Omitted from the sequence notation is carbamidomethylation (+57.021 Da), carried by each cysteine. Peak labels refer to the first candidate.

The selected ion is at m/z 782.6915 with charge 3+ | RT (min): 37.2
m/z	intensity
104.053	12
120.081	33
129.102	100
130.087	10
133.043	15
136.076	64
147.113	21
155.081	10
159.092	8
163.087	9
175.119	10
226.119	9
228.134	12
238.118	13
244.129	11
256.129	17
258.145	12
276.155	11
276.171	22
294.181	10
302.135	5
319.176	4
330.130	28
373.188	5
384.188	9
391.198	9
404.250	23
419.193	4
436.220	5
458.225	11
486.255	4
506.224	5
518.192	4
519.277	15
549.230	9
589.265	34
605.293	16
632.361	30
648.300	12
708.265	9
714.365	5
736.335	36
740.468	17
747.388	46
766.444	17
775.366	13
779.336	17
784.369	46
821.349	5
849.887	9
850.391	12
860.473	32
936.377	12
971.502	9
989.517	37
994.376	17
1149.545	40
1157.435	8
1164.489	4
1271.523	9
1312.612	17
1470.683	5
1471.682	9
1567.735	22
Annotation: no assignments
Assignment: not identified
Observed mass: 2345.053 Da

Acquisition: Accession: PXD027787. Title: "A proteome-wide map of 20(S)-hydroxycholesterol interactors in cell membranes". Derived from Mus musculus. Recorded for this sample: strain: NIH3T3; material: cell lysate; extract: biotinylated 20(S)-hydroxycholesterol probe pulldown. The proteins had been digested by trypsin. Fragment ions were generated by HCD.